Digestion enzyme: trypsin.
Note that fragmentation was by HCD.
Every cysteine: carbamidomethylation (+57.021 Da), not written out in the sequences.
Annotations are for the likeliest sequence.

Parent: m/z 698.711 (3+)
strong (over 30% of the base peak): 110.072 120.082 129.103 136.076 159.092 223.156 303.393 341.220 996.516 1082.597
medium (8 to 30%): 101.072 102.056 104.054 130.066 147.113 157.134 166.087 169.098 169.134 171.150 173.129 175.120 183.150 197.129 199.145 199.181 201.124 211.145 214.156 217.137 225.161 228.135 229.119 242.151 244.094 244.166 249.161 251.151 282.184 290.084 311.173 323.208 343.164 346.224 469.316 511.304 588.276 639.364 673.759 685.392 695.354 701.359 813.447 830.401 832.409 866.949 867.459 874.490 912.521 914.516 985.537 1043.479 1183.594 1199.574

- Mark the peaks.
  147.113 → y1 +K
244.166 → y2 +P
341.220 → y3 +P
469.316 → y4 +K
685.392 → y6 +SE
813.447 → y7 +Q
912.521 → y8 +V
251.151 → b2 +HI
511.304 → b4 +LF
639.364 → b5 +Q
996.516 → b8 +LDE
129.103 → y1-H2O
323.208 → y3-H2O
346.224 → b3-H2O
223.156 → a2
101.072 → imm Q
102.056 → imm E
110.072 → imm H
120.082 → imm F
159.092 → imm W

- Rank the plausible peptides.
  1) HILFQLDEWVQSEKPPK 99%